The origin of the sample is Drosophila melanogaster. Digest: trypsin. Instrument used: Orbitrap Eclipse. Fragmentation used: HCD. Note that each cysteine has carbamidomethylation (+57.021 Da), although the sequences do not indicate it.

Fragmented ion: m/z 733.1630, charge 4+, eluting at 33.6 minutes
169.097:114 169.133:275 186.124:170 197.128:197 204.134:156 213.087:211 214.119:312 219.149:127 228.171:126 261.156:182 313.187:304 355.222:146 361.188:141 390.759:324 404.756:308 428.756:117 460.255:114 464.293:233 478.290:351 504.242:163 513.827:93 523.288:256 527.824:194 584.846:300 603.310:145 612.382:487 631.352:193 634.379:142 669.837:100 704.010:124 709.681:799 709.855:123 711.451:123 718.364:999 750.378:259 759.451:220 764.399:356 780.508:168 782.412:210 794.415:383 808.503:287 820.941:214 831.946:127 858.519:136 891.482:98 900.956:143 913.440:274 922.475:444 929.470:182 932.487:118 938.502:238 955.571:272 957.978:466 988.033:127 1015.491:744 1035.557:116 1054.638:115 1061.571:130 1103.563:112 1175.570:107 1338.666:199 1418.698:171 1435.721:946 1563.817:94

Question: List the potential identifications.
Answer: RVKVEPVFVNVVKPPAEKYFVNENK - 0.99

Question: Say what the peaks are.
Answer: y(12)^2+ (718.36), y(12) (1435.72), b(5) (612.38), b(8)^2+ (478.29), internal VN (214.12), b(7)^2+ (404.76), internal VNV (313.19), b(10)^2+ (584.85), b(7) (808.50), internal PV-CO (169.13), y(7) (913.44), b(8) (955.57), y(6) (750.38), internal PPAEK (523.29), y(16)^2+ (938.50), y(13)^2+ (782.41), y(11) (1338.67), internal PV (197.13), b(9)^2+ (527.82), y(2) (261.16), y(12)-NH3 (1418.70), internal VN-CO (186.12), a(7) (780.51), y(4) (504.24), b(6)^2+ (355.22), y(5) (603.31), b(11)^2+ (634.38), internal FVN (361.19), y(18)^2+ (1061.57), y(17)^2+ (988.03), y(14)^2+ (831.95), internal VK (228.17), y(12)-NH3^2+ (709.86), b(9) (1054.64), internal VFVN (460.26), internal PA (169.10), y(11)^2+ (669.84), y(13) (1563.82)

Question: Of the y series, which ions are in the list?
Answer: y2, y4, y5, y6, y7, y11, y12, y13, y14, y16, y17 and y18.

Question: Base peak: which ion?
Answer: m/z 718.364 = y(12)^2+; the last 12 residues (PPAEKYFVNENK), charge 2+.